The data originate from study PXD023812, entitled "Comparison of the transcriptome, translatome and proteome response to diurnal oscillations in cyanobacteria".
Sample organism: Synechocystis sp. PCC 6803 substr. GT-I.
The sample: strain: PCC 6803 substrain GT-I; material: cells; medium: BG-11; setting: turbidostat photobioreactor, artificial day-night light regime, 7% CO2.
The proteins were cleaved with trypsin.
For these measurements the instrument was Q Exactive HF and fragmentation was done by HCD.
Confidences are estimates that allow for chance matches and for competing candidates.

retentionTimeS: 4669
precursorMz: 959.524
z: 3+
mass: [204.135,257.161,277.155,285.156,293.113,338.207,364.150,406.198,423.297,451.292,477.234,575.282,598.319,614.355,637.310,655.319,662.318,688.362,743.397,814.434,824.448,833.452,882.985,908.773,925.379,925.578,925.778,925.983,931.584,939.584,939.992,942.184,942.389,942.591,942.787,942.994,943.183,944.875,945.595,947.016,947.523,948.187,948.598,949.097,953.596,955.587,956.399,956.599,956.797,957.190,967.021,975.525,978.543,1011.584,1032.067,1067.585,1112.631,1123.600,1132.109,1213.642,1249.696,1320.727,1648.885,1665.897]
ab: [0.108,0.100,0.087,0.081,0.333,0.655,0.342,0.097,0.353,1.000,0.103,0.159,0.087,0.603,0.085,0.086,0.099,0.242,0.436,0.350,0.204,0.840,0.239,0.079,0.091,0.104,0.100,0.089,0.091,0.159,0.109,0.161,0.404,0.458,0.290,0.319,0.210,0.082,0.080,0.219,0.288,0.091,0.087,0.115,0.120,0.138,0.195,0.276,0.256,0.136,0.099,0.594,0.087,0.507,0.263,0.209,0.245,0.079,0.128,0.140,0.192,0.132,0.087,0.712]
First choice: (pyro)-QILLYEALGGAVPTFAHTPLILNQEGK
Reliability: almost certain
Explained intensity: 66%
Backbone bonds with an ion: 15 of 26
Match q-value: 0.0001
Protein: Glutamate--tRNA ligase (gltX, Q55778)
Protein's organism: Synechocystis sp.
Observed mass: 2875.550 Da
Residues the ladder does not order: Q1-L3, G10-V12, P13-F15, P19-I21, N23-E25, G26-K27
Fragment matches: y2 = 204.135 | int LY = 277.155 | int GGAV = 285.156 | int YE = 293.113 | b3 = 338.207 | int YEA = 364.150 | int LYE = 406.198 | a4 = 423.297 | b4 = 451.292 | int LYEA = 477.234 | y5 = 575.282 | b5 = 614.355 | int PTFAHT = 655.319 | y6 = 688.362 | b6 = 743.397 | b7 = 814.434 | y15-H2O++ = 824.448 | y15++ = 833.452 | y18++ = 947.016 | y18++ 13C = 947.523 | y19-NH3++ = 967.021 | y19++ = 975.525 | y9 = 1011.584 | y20++ = 1032.067 | y21++ = 1067.585 | y10 = 1112.631 | y22-NH3++ = 1123.600 | y22++ = 1132.109 | y23++ = 1213.642 | y11 = 1249.696 | y12 = 1320.727 | y15 = 1665.897